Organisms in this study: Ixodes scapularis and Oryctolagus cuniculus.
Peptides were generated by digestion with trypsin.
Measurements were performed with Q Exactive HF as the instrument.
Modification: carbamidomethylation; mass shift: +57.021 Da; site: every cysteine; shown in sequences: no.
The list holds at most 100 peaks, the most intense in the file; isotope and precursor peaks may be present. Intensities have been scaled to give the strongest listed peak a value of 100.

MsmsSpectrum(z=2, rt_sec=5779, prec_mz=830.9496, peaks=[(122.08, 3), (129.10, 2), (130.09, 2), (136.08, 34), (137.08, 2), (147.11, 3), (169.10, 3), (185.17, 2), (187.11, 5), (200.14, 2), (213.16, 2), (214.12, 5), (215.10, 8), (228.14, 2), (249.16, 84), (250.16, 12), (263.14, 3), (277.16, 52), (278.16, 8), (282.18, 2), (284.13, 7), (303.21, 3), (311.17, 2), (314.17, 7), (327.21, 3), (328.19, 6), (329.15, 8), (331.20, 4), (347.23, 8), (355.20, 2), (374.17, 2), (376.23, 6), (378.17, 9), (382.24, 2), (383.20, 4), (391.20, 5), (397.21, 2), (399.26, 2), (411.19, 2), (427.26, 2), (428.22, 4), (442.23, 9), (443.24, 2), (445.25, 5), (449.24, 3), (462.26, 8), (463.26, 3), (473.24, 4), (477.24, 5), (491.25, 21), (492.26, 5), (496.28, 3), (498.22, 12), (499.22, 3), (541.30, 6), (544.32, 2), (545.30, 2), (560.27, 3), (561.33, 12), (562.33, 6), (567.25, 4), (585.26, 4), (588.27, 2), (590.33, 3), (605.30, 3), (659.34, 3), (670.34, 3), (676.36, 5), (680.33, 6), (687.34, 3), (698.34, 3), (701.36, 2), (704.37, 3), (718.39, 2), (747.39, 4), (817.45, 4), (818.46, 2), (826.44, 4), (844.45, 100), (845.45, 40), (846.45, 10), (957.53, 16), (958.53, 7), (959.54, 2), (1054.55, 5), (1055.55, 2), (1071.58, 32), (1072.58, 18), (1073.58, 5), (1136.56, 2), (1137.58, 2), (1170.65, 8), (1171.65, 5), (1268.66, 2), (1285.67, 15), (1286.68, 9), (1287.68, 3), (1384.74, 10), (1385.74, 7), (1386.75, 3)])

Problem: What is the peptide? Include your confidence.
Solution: YIVDVNLPADVDSIK, 99%

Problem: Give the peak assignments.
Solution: 129.10 y1-H2O; 130.09 y1-NH3; 136.08 immonium Y; 137.08 immonium Y isotope; 147.11 y1; 169.10 internal PA; 185.17 internal IV-CO; 187.11 internal VD-CO; 200.14 internal NL-CO; 213.16 internal IV; 214.12 internal VN; 215.10 internal VD; 228.14 internal NL; 249.16 a2; 250.16 a2 isotope; 277.16 b2; 278.16 b2 isotope; 282.18 internal LPA; 284.13 internal PAD; 314.17 internal VDV; 327.21 internal VNL; 328.19 internal IVD; 329.15 internal DVN; 347.23 y3; 376.23 b3; 383.20 internal PADV; 397.21 internal LPAD; 427.26 internal IVDV; 428.22 internal VDVN; 442.23 internal DVNL; 443.24 internal DVNL isotope; 462.26 y4; 463.26 a4; 473.24 b4-H2O; 491.25 b4; 492.26 b4 isotope; 498.22 internal PADVD; 499.22 internal PADVD isotope; 561.33 y5; 562.33 a5; 585.26 internal PADVDS; 590.33 b5; 676.36 y6; 687.34 b6-NH3; 704.37 b6; 747.39 y7; 817.45 b7; 818.46 b7 isotope; 826.44 y8-H2O; 844.45 y8; 845.45 y8 isotope; 846.45 y8 2nd isotope; 957.53 y9; 958.53 y9 isotope; 959.54 y9 2nd isotope; 1054.55 y10-NH3; 1055.55 y10-NH3 isotope; 1071.58 y10; 1072.58 y10 isotope; 1073.58 y10 2nd isotope; 1170.65 y11; 1171.65 y11 isotope; 1268.66 y12-NH3; 1285.67 y12; 1286.68 y12 isotope; 1287.68 y12 2nd isotope; 1384.74 y13; 1385.74 y13 isotope; 1386.75 y13 2nd isotope

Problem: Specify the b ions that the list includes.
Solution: b2, b3, b4, b5, b6 and b7.

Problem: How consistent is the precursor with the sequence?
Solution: Calculation gives m/z 830.9433, hence an error of +7.6 ppm.